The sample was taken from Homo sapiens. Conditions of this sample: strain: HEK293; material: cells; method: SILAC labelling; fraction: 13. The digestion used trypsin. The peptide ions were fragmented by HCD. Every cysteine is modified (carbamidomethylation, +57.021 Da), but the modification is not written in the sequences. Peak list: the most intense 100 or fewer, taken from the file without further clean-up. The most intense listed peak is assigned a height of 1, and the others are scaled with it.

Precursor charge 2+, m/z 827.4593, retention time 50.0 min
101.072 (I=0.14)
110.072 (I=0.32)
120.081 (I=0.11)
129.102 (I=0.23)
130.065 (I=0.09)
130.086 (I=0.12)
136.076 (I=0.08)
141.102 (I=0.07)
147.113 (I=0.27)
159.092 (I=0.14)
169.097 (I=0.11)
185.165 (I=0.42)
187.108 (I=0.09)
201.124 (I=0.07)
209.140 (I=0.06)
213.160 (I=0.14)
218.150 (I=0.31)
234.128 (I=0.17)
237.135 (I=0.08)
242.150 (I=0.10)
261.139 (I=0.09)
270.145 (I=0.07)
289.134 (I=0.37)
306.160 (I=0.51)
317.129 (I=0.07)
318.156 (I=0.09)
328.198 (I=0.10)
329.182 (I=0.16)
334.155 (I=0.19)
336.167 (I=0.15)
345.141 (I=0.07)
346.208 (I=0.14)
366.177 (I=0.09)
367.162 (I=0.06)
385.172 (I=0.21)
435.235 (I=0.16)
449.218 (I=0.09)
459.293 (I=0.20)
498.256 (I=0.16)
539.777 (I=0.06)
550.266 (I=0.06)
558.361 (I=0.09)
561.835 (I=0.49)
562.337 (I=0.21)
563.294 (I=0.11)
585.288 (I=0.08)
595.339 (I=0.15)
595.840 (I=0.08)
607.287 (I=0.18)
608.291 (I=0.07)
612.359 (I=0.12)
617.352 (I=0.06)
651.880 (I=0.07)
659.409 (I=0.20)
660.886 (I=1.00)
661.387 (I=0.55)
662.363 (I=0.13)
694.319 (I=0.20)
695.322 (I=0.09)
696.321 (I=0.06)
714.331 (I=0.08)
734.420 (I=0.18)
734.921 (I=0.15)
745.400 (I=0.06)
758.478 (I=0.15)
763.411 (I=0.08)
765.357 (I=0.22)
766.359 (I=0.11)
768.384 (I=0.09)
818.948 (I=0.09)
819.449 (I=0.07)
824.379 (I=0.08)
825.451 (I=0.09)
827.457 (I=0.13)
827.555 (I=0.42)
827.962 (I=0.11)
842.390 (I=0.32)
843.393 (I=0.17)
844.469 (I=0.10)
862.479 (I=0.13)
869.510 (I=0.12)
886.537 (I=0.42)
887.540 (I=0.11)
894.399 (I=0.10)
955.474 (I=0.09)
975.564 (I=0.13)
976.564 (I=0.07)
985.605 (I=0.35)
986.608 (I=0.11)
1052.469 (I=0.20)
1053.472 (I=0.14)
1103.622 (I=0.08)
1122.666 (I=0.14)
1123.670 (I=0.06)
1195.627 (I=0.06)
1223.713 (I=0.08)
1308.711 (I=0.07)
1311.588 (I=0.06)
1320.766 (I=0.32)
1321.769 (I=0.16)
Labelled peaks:
mz,ion
147.113,y1
218.150,y2
346.208,y3
459.293,y4
558.361,y5
659.409,y6
758.478,y7
886.537,y8
985.605,y9
1122.666,y10
561.835,y10++
1223.713,y11
612.359,y11++
1320.766,y12
660.886,y12++
734.420,y13++
334.155,b2
768.384,b6
498.256,b8++
1195.627,b10
1308.711,b11
129.102,y1-H2O
130.086,y1-NH3
201.124,y2-NH3
328.198,y3-H2O
329.182,y3-NH3
869.510,y8-NH3
651.880,y12-H2O++
539.777,b9-H2O++
745.400,b13-H2O++
306.160,a2
818.948,precursor-NH3++
827.457,precursor++
185.165,int. VL-CO
209.140,int. HV-CO
213.160,int. VL
237.135,int. HV
242.150,int. LQ
318.156,int. PTH-H2O
336.167,int. PTH
435.235,int. PTHV
563.294,int. PTHVQ
662.363,int. PTHVQV
101.072,immonium Q
110.072,immonium H
120.081,immonium F
159.092,immonium W
562.337,y10++ 13C
661.387,y12++ 13C
734.921,y13++ 13C
819.449,precursor-NH3++ 13C
827.962,precursor++ 13C
887.540,y8 13C
986.608,y9 13C
1123.670,y10 13C
1321.769,y12 13C
Shortlist:
1. WFPTHVQVTVLQAK (very strong, 99%)
Modified residues: none | Formula: C79H120N20O19 | Monoisotopic mass: 1652.9039 Da | Order taken from the database: none